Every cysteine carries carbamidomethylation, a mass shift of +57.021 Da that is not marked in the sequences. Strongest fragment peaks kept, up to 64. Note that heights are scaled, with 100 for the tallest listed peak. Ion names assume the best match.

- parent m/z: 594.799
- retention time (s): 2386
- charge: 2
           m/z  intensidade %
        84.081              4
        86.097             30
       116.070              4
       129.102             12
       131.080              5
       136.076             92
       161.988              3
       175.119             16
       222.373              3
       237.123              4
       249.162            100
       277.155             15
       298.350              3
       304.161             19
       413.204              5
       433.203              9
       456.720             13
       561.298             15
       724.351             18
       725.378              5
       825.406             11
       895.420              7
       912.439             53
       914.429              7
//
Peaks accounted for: [(175.119, "y1 +R"), (304.161, "y2 +E"), (433.203, "y3 +E"), (561.298, "y4 +K"), (724.351, "y5 +Y"), (825.406, "y6 +T"), (413.204, "y6^2+"), (912.439, "y7 +S"), (456.720, "y7^2+"), (277.155, "b2 +YI"), (895.420, "y7-NH3"), (249.162, "a2"), (84.081, "imm. K-NH3"), (86.097, "imm. L/I"), (136.076, "imm. Y")]
Best match: YISTYKEER (0.99)
Modifications: none
Elemental formula: C53H81N13O18
Calculated monoisotopic mass: 1187.5823 Da
Matched intensity: 90%
Bonds covered: 7 of 8
From protein: 6-phosphogluconate dehydrogenase, decarboxylating (gnd, A0A0H2ZLA5)
Residues: 291-299
Organism: Streptococcus pneumoniae
Precursor neutral mass: 1187.583 Da
Residues whose order the peaks leave open: Y1-I2

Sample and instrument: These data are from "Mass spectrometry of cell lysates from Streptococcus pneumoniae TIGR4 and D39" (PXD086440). Organisms in this study: Streptococcus pneumoniae TIGR4 and Streptococcus pneumoniae D39. Peptides were produced with trypsin as the protease. Instrument | Q Exactive HF.